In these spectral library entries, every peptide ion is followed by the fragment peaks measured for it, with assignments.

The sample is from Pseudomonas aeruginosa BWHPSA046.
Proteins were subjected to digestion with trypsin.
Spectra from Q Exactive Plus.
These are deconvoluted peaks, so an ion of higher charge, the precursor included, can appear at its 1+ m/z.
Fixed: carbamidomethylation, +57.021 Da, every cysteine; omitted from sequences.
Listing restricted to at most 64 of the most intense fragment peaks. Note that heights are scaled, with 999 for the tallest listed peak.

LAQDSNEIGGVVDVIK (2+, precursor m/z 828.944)
mz:120.081; RelativeIntensity:134,
mz:127.087; RelativeIntensity:132,
mz:129.102; RelativeIntensity:191; label:y1-H2O+,
mz:130.086; RelativeIntensity:152; label:y1-NH3+,
mz:136.076; RelativeIntensity:251,
mz:143.118; RelativeIntensity:133,
mz:147.112; RelativeIntensity:254; label:y1+,
mz:156.077; RelativeIntensity:97,
mz:157.134; RelativeIntensity:179; label:a2+,
mz:159.092; RelativeIntensity:109,
mz:175.119; RelativeIntensity:86,
mz:185.129; RelativeIntensity:111; label:b2+,
mz:185.165; RelativeIntensity:81,
mz:193.097; RelativeIntensity:83,
mz:218.150; RelativeIntensity:104,
mz:228.134; RelativeIntensity:90; label:int IGG,
mz:243.135; RelativeIntensity:141,
mz:244.093; RelativeIntensity:231,
mz:260.198; RelativeIntensity:136; label:y2+,
mz:289.187; RelativeIntensity:121,
mz:292.166; RelativeIntensity:161,
mz:301.115; RelativeIntensity:75,
mz:313.187; RelativeIntensity:111; label:b3+,
mz:315.129; RelativeIntensity:90; label:int AQD,
mz:359.267; RelativeIntensity:82; label:y3+,
mz:385.182; RelativeIntensity:107,
mz:386.152; RelativeIntensity:109,
mz:403.232; RelativeIntensity:200,
mz:417.241; RelativeIntensity:89,
mz:418.701; RelativeIntensity:148,
mz:428.216; RelativeIntensity:123; label:b4+,
mz:474.293; RelativeIntensity:124; label:y4+,
mz:516.315; RelativeIntensity:124,
mz:559.236; RelativeIntensity:103,
mz:560.285; RelativeIntensity:98,
mz:573.358; RelativeIntensity:134; label:y5+,
mz:663.384; RelativeIntensity:177,
mz:727.883; RelativeIntensity:130; label:y14-H2O++,
mz:729.454; RelativeIntensity:97; label:y7+,
mz:758.332; RelativeIntensity:96; label:b7+,
mz:763.369; RelativeIntensity:268,
mz:765.360; RelativeIntensity:119,
mz:779.371; RelativeIntensity:332,
mz:786.471; RelativeIntensity:999; label:y8+,
mz:791.439; RelativeIntensity:121,
mz:836.389; RelativeIntensity:335,
mz:871.415; RelativeIntensity:76; label:b8+,
mz:878.438; RelativeIntensity:557,
mz:899.560; RelativeIntensity:481; label:y9+,
mz:935.461; RelativeIntensity:535,
mz:954.472; RelativeIntensity:81,
mz:991.520; RelativeIntensity:75,
mz:1028.599; RelativeIntensity:235; label:y10+,
mz:1033.446; RelativeIntensity:93,
mz:1048.534; RelativeIntensity:173,
mz:1074.520; RelativeIntensity:79,
mz:1091.546; RelativeIntensity:245,
mz:1142.639; RelativeIntensity:89; label:y11+,
mz:1158.584; RelativeIntensity:433,
mz:1162.498; RelativeIntensity:140,
mz:1177.570; RelativeIntensity:77,
mz:1220.595; RelativeIntensity:96,
mz:1229.675; RelativeIntensity:288; label:y12+,
mz:1344.707; RelativeIntensity:298; label:y13+
Confidence in the match: 99%

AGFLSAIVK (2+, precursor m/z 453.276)
mz:69.071; RelativeIntensity:41,
mz:70.066; RelativeIntensity:180,
mz:72.082; RelativeIntensity:130; label:immonium V,
mz:74.061; RelativeIntensity:28,
mz:84.045; RelativeIntensity:28,
mz:84.082; RelativeIntensity:73; label:immonium K-NH3,
mz:86.097; RelativeIntensity:994; label:immonium L/I,
mz:87.056; RelativeIntensity:33,
mz:88.040; RelativeIntensity:31,
mz:97.834; RelativeIntensity:18,
mz:101.071; RelativeIntensity:77; label:a2+,
mz:102.056; RelativeIntensity:23,
mz:110.072; RelativeIntensity:111,
mz:120.081; RelativeIntensity:999; label:immonium F,
mz:129.066; RelativeIntensity:109; label:b2+,
mz:129.102; RelativeIntensity:77; label:y1-H2O+,
mz:130.087; RelativeIntensity:51; label:y1-NH3+,
mz:136.076; RelativeIntensity:37,
mz:143.119; RelativeIntensity:18,
mz:147.113; RelativeIntensity:116; label:y1+,
mz:159.077; RelativeIntensity:16; label:int SA,
mz:159.091; RelativeIntensity:14,
mz:166.061; RelativeIntensity:15,
mz:169.134; RelativeIntensity:18,
mz:175.120; RelativeIntensity:41,
mz:177.102; RelativeIntensity:84; label:int GF-CO,
mz:195.088; RelativeIntensity:34,
mz:199.108; RelativeIntensity:18,
mz:199.181; RelativeIntensity:74,
mz:201.124; RelativeIntensity:79; label:int LS,
mz:205.098; RelativeIntensity:45; label:int GF,
mz:212.103; RelativeIntensity:23,
mz:215.140; RelativeIntensity:18,
mz:227.103; RelativeIntensity:31,
mz:228.172; RelativeIntensity:12; label:y2-H2O+,
mz:229.120; RelativeIntensity:11,
mz:231.113; RelativeIntensity:34,
mz:233.164; RelativeIntensity:109; label:int FL-CO,
mz:239.114; RelativeIntensity:46,
mz:243.110; RelativeIntensity:17,
mz:246.181; RelativeIntensity:130; label:y2+,
mz:254.150; RelativeIntensity:30; label:int LSA-H2O,
mz:261.160; RelativeIntensity:33; label:int FL,
mz:272.160; RelativeIntensity:96; label:int LSA,
mz:276.133; RelativeIntensity:107; label:b3+,
mz:357.250; RelativeIntensity:25,
mz:358.158; RelativeIntensity:11,
mz:359.266; RelativeIntensity:42; label:y3+,
mz:361.224; RelativeIntensity:16,
mz:371.230; RelativeIntensity:44; label:int SAIV,
mz:385.246; RelativeIntensity:36; label:int LSAI,
mz:389.250; RelativeIntensity:17; label:y7++,
mz:430.302; RelativeIntensity:41; label:y4+,
mz:458.241; RelativeIntensity:23; label:b5-H2O+,
mz:474.283; RelativeIntensity:14,
mz:476.254; RelativeIntensity:26; label:b5+,
mz:484.314; RelativeIntensity:15,
mz:517.334; RelativeIntensity:440; label:y5+,
mz:630.419; RelativeIntensity:436; label:y6+,
mz:662.398; RelativeIntensity:12,
mz:679.329; RelativeIntensity:108,
mz:777.485; RelativeIntensity:106; label:y7+,
mz:792.416; RelativeIntensity:16,
mz:834.509; RelativeIntensity:150; label:y8+
Confidence in the match: 99%

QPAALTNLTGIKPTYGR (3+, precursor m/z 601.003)
mz:127.086; RelativeIntensity:77,
mz:129.102; RelativeIntensity:450,
mz:136.076; RelativeIntensity:454; label:immonium Y,
mz:143.082; RelativeIntensity:72; label:int AA,
mz:143.118; RelativeIntensity:100; label:int GI-CO,
mz:157.133; RelativeIntensity:67,
mz:171.114; RelativeIntensity:99; label:int GI,
mz:173.128; RelativeIntensity:350,
mz:175.119; RelativeIntensity:145; label:y1+,
mz:181.097; RelativeIntensity:66,
mz:183.114; RelativeIntensity:76,
mz:185.165; RelativeIntensity:335,
mz:201.123; RelativeIntensity:239,
mz:208.108; RelativeIntensity:95; label:b2-H2O+,
mz:209.092; RelativeIntensity:122; label:b2-NH3+,
mz:213.160; RelativeIntensity:419,
mz:216.097; RelativeIntensity:83; label:int TN,
mz:240.134; RelativeIntensity:58; label:int PAA,
mz:249.124; RelativeIntensity:93,
mz:252.134; RelativeIntensity:316,
mz:258.147; RelativeIntensity:75,
mz:268.128; RelativeIntensity:64,
mz:288.203; RelativeIntensity:84,
mz:289.162; RelativeIntensity:50,
mz:297.156; RelativeIntensity:72; label:b3+,
mz:323.172; RelativeIntensity:209,
mz:329.181; RelativeIntensity:72; label:int LTN,
mz:337.150; RelativeIntensity:317,
mz:351.166; RelativeIntensity:282; label:b4-NH3+,
mz:450.233; RelativeIntensity:58,
mz:472.763; RelativeIntensity:57,
mz:487.781; RelativeIntensity:51,
mz:496.781; RelativeIntensity:118; label:y9++,
mz:525.745; RelativeIntensity:51,
mz:558.314; RelativeIntensity:66; label:y16+++,
mz:565.292; RelativeIntensity:52,
mz:572.359; RelativeIntensity:55,
mz:593.304; RelativeIntensity:828; label:y5+,
mz:594.999; RelativeIntensity:542; label:precursor-H2O+++,
mz:610.348; RelativeIntensity:99; label:y11++,
mz:645.331; RelativeIntensity:54,
mz:649.529; RelativeIntensity:54,
mz:659.379; RelativeIntensity:286,
mz:678.359; RelativeIntensity:107; label:b7-H2O+,
mz:715.397; RelativeIntensity:54,
mz:718.907; RelativeIntensity:53,
mz:721.400; RelativeIntensity:293; label:y6+,
mz:788.429; RelativeIntensity:345,
mz:788.946; RelativeIntensity:72,
mz:816.420; RelativeIntensity:61,
mz:826.391; RelativeIntensity:55,
mz:843.467; RelativeIntensity:141,
mz:875.492; RelativeIntensity:58,
mz:889.475; RelativeIntensity:687,
mz:891.504; RelativeIntensity:313; label:y8+,
mz:924.497; RelativeIntensity:73,
mz:972.549; RelativeIntensity:129,
mz:988.542; RelativeIntensity:571,
mz:992.557; RelativeIntensity:248; label:y9+,
mz:993.547; RelativeIntensity:87,
mz:1105.636; RelativeIntensity:110; label:y10+,
mz:1320.728; RelativeIntensity:999; label:y12+,
mz:1433.811; RelativeIntensity:536; label:y13+,
mz:1783.997; RelativeIntensity:569
Confidence in the match: 99%